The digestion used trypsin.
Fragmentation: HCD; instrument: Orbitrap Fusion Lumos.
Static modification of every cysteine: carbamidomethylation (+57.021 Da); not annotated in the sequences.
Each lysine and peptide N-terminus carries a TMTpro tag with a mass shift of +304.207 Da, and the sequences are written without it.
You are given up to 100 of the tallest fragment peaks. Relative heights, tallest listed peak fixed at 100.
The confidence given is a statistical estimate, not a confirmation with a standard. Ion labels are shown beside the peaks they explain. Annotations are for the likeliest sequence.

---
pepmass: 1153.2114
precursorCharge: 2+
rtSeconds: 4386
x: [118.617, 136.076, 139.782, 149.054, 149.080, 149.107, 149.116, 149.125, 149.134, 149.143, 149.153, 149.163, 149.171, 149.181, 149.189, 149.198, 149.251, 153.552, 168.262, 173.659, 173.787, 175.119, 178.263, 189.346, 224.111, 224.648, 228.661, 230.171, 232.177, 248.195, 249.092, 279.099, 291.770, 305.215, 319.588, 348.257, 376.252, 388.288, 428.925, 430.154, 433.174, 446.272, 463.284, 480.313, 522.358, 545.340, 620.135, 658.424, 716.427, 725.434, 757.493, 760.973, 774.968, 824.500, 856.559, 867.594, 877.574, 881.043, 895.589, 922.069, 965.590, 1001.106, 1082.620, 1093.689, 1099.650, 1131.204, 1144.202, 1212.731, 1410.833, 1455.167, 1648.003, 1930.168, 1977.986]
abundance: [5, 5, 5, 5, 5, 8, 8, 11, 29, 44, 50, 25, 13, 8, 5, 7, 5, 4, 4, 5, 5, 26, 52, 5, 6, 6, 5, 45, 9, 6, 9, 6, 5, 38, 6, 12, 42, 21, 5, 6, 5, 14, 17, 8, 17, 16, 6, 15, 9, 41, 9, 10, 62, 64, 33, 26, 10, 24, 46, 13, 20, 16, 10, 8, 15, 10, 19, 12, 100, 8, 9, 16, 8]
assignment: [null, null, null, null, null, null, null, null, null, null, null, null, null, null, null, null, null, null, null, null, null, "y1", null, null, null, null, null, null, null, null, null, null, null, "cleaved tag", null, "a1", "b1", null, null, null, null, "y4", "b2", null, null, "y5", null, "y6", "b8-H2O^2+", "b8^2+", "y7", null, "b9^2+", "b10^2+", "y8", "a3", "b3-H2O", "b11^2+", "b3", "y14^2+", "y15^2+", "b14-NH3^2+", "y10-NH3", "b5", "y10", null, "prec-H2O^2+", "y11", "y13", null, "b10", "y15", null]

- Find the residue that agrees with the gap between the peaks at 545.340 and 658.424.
  It works out to 113.084, which fits leucine or isoleucine (L/I) (residue mass 113.084).

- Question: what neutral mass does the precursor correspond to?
  2304.408 Da. Working: subtract the proton mass 1.00728 from the m/z, then multiply by 2.

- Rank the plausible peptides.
  ASKPTLNEVVIVSAIR, probability 0.99

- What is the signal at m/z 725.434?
  That's b8^2+ at m/z 725.434, in other words the first 8 residues (ASKPTLNE), charge 2+.

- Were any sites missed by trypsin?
  No missed sites.